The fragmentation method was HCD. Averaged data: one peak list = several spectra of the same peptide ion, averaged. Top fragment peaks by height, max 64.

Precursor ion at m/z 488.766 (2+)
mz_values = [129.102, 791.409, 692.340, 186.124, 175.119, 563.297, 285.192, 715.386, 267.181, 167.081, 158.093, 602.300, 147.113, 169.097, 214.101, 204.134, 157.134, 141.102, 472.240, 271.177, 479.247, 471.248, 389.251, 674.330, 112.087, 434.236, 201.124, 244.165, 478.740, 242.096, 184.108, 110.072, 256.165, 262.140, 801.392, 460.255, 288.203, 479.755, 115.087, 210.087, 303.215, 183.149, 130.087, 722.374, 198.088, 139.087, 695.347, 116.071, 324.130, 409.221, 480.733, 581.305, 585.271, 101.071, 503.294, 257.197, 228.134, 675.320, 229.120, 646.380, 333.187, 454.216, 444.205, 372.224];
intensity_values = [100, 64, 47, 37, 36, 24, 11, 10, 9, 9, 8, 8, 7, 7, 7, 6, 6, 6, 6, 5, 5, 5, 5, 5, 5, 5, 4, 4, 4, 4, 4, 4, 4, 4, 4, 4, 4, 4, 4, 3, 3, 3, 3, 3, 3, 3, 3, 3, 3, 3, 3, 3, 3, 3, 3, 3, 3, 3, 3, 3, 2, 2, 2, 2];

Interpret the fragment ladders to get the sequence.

Precursor at m/z 488.766 and 2+, hence neutral mass 975.517 Da.

The y-ion series, read from the C-terminus, with a start of 19.018 (water plus a proton):
y1 175.119: +156.101 = R
y2 288.203: +113.084 = L/I
y3 389.251: +101.048 = T
y? 563.297: +174.046 = a gap that fits A + C, or S + S (order open)
y? 692.340: +129.043 = E
y? 791.409: +99.069 = V
Gap from the last y ion to MH+: 185.12 = a gap that fits G + K (order open)

Reading from the N-terminal end, the b series starts at a proton (1.007):
b2 186.124: +185.117 = a gap that fits G + K (order open)
b3 285.192: +99.068 = V

That gives {185.117}VE{174.046}TLR; these steps do not settle the rest. I and L are not distinguished.

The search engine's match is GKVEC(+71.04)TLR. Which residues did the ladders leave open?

The gap of 185.117 is GK, calculated 185.116.
The gap of 174.046 is C(+71.04), calculated 174.046.
Peptide mass: 975.517 Da (calculated).

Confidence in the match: 99%
Ion assignments:
m/z 112.087: R-NH3 immonium
m/z 158.093: y1-NH3+
m/z 169.097: b2-NH3+
m/z 175.119: y1+
m/z 186.124: b2+
m/z 201.124: VE-CO internal
m/z 229.120: VE internal
m/z 257.197: a3+
m/z 267.181: b3-H2O+
m/z 271.177: y2-NH3+
m/z 285.192: b3+
m/z 288.203: y2+
m/z 372.224: y3-NH3+
m/z 389.251: y3+
m/z 460.255: y7++
m/z 563.297: y4+
m/z 674.330: y5-H2O+
m/z 692.340: y5+
m/z 791.409: y6+